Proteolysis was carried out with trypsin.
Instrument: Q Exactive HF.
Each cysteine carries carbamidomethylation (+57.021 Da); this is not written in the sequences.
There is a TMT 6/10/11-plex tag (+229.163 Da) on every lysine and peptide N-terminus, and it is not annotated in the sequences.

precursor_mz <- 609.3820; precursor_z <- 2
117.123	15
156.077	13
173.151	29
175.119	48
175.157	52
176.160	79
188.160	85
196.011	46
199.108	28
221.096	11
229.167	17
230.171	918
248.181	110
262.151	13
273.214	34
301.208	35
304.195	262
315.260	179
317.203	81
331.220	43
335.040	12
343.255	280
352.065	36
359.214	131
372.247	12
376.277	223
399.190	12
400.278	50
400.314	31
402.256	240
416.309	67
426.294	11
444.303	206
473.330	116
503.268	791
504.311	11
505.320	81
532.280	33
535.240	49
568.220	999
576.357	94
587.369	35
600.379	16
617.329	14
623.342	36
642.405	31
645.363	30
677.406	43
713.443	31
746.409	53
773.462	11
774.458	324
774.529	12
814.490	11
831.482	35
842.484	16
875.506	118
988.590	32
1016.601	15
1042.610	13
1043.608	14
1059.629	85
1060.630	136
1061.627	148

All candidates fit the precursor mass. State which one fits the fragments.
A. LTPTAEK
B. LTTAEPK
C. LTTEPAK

A: LTPTAEK.

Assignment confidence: confident, 99%
Ions assigned: tag ion 230.171, a1 315.260, b1 343.255, y1 376.277, internal PTAE 399.190, a2 416.309, b2-H2O 426.294, b2 444.303, y2 505.320, y3 576.357, prec-H2O^2 600.379, b4 642.405, y4 677.406, b5 713.443, y5 774.458, a6 814.490, b6 842.484, y6 875.506